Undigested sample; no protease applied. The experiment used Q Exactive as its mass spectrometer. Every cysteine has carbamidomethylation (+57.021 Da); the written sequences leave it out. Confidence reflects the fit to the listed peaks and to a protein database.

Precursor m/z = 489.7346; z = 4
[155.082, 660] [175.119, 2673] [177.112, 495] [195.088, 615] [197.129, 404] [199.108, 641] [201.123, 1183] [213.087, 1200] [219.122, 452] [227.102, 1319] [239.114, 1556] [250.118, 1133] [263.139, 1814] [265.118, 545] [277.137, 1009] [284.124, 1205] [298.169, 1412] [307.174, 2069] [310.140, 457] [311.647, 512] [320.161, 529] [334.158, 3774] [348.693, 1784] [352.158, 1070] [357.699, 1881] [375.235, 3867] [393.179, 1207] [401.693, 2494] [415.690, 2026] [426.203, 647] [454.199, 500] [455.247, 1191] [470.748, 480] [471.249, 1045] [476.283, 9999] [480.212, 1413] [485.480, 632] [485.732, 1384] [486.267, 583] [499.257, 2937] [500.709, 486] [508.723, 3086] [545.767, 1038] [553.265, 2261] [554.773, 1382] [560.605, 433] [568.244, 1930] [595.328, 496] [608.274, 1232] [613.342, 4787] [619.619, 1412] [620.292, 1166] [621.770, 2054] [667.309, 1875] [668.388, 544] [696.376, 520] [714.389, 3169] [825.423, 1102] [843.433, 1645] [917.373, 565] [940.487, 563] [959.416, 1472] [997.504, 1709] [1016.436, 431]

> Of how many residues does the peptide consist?
It contains 16 residues.

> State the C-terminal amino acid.
Residue: arginine (R).

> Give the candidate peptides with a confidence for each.
VCRHNYEGPETHTSLR [99%]

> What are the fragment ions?
155.082 int. GP, 175.119 y_1, 199.108 int. PE-28, 201.123 int. SL, 227.102 int. PE, 239.114 int. TH, 277.137 b_4^2+, 284.124 int. EGP, 298.169 y_5-18^2+, 307.174 y_5^2+, 334.158 b_5^2+, 348.693 y_6-18^2+, 357.699 y_6^2+, 375.235 y_3, 415.690 b_6^2+, 454.199 int. CRH, 470.748 y_8^2+, 476.283 y_4, 480.212 b_7^2+, 485.480 prec-17^4+, 485.732 prec-17^4+ iso1, 499.257 y_9^2+, 508.723 b_8^2+, 553.265 b_4, 554.773 y_10-18^2+, 568.244 int. CRHN, 595.328 y_5-18, 613.342 y_5, 619.619 y_15^3+, 621.770 b_10^2+, 667.309 b_5, 696.376 y_6-18, 714.389 y_6, 825.423 y_7-18, 843.433 y_7, 940.487 y_8, 959.416 b_7, 997.504 y_9, 1016.436 b_8

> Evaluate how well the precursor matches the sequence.
Taking 489.7340 as the calculated m/z, the error equals +1.3 ppm.

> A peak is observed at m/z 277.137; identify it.
At m/z 277.137: b_4^2+, corresponding to the first 4 residues (VCRH), charge 2+.